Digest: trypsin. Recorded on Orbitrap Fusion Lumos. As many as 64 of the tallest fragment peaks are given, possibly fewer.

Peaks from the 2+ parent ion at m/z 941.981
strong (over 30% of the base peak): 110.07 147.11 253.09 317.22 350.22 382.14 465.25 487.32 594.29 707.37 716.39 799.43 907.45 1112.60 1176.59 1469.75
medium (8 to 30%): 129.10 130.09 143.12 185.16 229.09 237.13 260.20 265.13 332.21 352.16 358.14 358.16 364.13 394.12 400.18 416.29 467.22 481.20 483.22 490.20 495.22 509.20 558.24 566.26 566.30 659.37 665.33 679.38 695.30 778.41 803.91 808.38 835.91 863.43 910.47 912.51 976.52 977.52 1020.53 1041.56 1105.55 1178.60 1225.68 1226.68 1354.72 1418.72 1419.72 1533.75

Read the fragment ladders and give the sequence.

Precursor: m/z 941.981; charge: 2+; neutral mass: 1881.947 Da.

Stepping through the y ions from the C-terminus, beginning from water plus a proton (19.018):
y1 147.11: +128.09 = K
y2 260.20: +113.09 = L/I
y3 317.22: +57.02 = G
y4 416.29: +99.07 = V
y5 487.32: +71.03 = A
y7 659.37: +172.05 = tentatively D + G, order unknown
y8 716.39: +57.02 = G
y9 863.43: +147.04 = M(+15.99)
y10 976.52: +113.09 = L/I
y11 1105.55: +129.03 = E
y12 1176.59: +71.04 = A
y14 1418.72: +242.13 = tentatively E + L/I, or K + N, order unknown
y15 1533.75: +115.03 = D
From: last y ion; to: whole peptide (MH+); difference: 349.20 = residues left unassigned

b ions: N-terminus first, starting mass one proton (1.007):
b(n) 350.22: +349.21 = residues left unassigned
b(n) 465.25: +115.03 = D
b(n) 594.29: +129.04 = E
b(n) 707.37: +113.08 = L/I
b(n) 778.41: +71.04 = A
b(n) 907.45: +129.04 = E
b(n) 1020.53: +113.08 = L/I

These steps get as far as [349.21]DELAELM(+15.99)G[172.05]AVGLK, leaving the gaps open. L = Leu or Ile.

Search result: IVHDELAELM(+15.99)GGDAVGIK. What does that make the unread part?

IVH weighs 349.211, for the gap of 349.21.
GD weighs 172.048, for the gap of 172.05.
Its calculated mass is 1881.951 Da, and the precursor gives 1881.947.

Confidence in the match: 99%
Labelled peaks:
* 110.07 = immonium H
* 129.10 = y1-H2O
* 130.09 = y1-NH3
* 147.11 = y1
* 185.16 = a2
* 237.13 = internal-VH
* 253.09 = internal-HD
* 260.20 = y2
* 317.22 = y3
* 332.21 = b3-H2O
* 350.22 = b3
* 352.16 = internal-VHD
* 358.16 = internal-DEL
* 364.13 = internal-HDE-H2O
* 382.14 = internal-HDE
* 416.29 = y4
* 465.25 = b4
* 481.20 = internal-VHDE
* 487.32 = y5
* 495.22 = internal-HDEL
* 566.30 = a5
* 594.29 = b5
* 659.37 = y7
* 679.38 = a6
* 707.37 = b6
* 716.39 = y8
* 778.41 = b7
* 799.43 = y9-CH4SO
* 803.91 = y16-CH4SO++
* 835.91 = y16++
* 863.43 = y9
* 907.45 = b8
* 912.51 = y10-CH4SO
* 976.52 = y10
* 977.52 = y10 M+1
* 1020.53 = b9
* 1041.56 = y11-CH4SO
* 1105.55 = y11
* 1112.60 = y12-CH4SO
* 1176.59 = y12
* 1225.68 = y13-CH4SO
* 1354.72 = y14-CH4SO
* 1418.72 = y14
* 1419.72 = y14 M+1
* 1469.75 = y15-CH4SO
* 1533.75 = y15